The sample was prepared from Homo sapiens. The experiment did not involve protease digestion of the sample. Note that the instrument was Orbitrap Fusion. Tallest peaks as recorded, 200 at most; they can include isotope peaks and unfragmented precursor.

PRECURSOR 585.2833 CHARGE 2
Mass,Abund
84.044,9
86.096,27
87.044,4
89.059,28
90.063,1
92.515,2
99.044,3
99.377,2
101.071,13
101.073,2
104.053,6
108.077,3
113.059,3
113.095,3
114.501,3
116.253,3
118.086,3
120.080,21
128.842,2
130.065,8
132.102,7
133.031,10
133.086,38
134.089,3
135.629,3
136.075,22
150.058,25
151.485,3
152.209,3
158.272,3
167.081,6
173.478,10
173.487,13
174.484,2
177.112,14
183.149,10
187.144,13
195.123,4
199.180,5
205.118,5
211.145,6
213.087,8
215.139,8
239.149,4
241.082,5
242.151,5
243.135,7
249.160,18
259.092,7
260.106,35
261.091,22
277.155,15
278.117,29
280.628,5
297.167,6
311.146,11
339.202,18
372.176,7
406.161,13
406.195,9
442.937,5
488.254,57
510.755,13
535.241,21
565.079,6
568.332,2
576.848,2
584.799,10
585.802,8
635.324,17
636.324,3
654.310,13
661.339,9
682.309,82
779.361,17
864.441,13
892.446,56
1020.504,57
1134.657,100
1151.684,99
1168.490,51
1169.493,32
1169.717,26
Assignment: YLEEFPIQM
Assignment confidence: 0.99
Mods: none
Monoisotopic mass: 1168.5474 Da
Error: +3.9 ppm
Bond coverage: 7 of 8
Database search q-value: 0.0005
Protein match: FAD-dependent oxidoreductase domain-containing protein 2 (FOXRED2, Q8IWF2)
Location: 468-476
Organism: Homo sapiens
Neutral mass: 1168.552 Da
Residues the ladder does not order: Y1-L2
Fragment annotation: 150.058 y1; 278.117 y2; 488.254 y4; 635.324 y5; 277.155 b2; 406.195 b3; 535.241 b4; 682.309 b5; 779.361 b6; 892.446 b7; 1020.504 b8; 260.106 y2-H2O; 261.091 y2-NH3; 249.160 a2; 654.310 a5; 183.149 int PI-CO; 211.145 int PI; 215.139 int LE-CO; 241.082 int EE-H2O; 242.151 int IQ; 243.135 int LE; 259.092 int EE; 339.202 int PIQ; 372.176 int LEE; 406.161 int EEF; 84.044 imm. E-H2O; 86.096 imm. L/I; 101.071 imm. Q; 104.053 imm. M; 120.080 imm. F; 136.075 imm. Y; 636.324 y5 13C